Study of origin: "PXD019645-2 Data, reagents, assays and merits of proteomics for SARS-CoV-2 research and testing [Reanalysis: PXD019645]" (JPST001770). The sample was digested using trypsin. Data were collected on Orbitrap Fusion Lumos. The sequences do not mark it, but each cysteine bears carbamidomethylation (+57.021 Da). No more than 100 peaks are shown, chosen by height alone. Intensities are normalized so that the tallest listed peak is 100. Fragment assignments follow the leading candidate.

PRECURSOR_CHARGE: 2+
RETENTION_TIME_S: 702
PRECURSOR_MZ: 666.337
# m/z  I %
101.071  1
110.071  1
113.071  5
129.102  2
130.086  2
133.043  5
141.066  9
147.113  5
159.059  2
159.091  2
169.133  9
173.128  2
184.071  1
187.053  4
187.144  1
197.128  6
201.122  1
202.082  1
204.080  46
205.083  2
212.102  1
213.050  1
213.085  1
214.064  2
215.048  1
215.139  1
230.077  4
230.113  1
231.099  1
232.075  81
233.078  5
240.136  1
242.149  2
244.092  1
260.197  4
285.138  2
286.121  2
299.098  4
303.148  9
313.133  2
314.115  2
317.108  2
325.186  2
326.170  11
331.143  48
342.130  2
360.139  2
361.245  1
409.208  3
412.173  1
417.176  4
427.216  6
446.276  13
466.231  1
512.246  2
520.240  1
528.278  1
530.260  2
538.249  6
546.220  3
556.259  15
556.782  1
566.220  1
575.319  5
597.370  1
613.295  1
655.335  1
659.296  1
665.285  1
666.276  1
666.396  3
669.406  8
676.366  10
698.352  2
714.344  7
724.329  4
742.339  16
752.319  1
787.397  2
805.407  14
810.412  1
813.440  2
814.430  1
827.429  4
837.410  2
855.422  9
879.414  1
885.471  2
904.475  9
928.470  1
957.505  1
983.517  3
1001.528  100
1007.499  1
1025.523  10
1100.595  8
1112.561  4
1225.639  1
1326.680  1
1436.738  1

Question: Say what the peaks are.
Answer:
* 147.113 = y1 +K
* 260.197 = y2 +L
* 446.276 = y3 +W
* 575.319 = y4 +E
* 676.366 = y5 +T
* 805.407 = y6 +E
* 904.475 = y7 +V
* 1001.528 = y8 +P
* 1100.595 = y9 +V
* 232.075 = b2 +CA
* 331.143 = b3 +V
* 129.102 = y1-H2O
* 130.086 = y1-NH3
* 787.397 = y6-H2O
* 983.517 = y8-H2O
* 214.064 = b2-H2O
* 313.133 = b3-H2O
* 133.043 = a1
* 204.080 = a2
* 303.148 = a3
* 169.133 = int VP-CO
* 197.128 = int VP
* 213.085 = int ET-H2O
* 231.099 = int ET
* 326.170 = int PVE
* 342.130 = int ETE-H2O
* 360.139 = int ETE
* 417.176 = int TEW
* 427.216 = int PVET
* 530.260 = int TEWL
* 546.220 = int ETEW
* 556.259 = int PVETE
* 742.339 = int PVETEW
* 159.091 = immonium W
* 205.083 = a2 iso1
* 233.078 = b2 iso1

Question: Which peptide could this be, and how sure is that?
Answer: CAVPVETEWLK
Confidence: secure

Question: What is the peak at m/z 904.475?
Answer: That's y7 at m/z 904.475, in other words the last 7 residues (VETEWLK), charge 1+.

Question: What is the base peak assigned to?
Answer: The m/z 1001.528 peak is y8, meaning the last 8 residues (PVETEWLK), charge 1+.

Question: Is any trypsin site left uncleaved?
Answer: Zero missed sites.